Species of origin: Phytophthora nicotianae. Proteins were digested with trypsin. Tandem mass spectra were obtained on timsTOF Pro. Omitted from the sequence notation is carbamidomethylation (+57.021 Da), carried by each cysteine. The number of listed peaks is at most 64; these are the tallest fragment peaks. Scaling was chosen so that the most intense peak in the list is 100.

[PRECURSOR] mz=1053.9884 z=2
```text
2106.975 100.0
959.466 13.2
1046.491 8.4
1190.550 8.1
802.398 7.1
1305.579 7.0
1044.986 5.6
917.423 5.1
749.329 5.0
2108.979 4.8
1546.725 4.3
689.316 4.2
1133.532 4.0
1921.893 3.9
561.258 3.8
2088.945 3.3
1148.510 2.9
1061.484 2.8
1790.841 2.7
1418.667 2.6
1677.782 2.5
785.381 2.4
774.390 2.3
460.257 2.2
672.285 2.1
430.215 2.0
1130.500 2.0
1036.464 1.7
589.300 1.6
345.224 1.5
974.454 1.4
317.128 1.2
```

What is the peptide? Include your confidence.
* ANMLMQLDGSSPICEDIGR: secure

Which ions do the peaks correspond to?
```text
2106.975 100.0 precursor
959.466 13.2 y8
1046.491 8.4 y9
1190.550 8.1 y11
802.398 7.1 b7
1305.579 7.0 y12
1044.986 5.6 precursor-H2O++
917.423 5.1 b8
749.329 5.0 y6
2108.979 4.8 unknown
1546.725 4.3 y14
689.316 4.2 b6
1133.532 4.0 y10
1921.893 3.9 y17
561.258 3.8 b5
2088.945 3.3 unknown
1148.510 2.9 b11
1061.484 2.8 b10
1790.841 2.7 y16
1418.667 2.6 y13
1677.782 2.5 y15
785.381 2.4 b7-NH3
774.390 2.3 unknown
460.257 2.2 y4
672.285 2.1 b6-NH3
430.215 2.0 b4
1130.500 2.0 b11-H2O
1036.464 1.7 unknown
589.300 1.6 y5
345.224 1.5 y3
974.454 1.4 b9
317.128 1.2 b3
```

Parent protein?
mitochondrial processing peptidase (L915_07832, W2GXQ1), residues 383 to 401 (other genes whose proteins hold it: 1).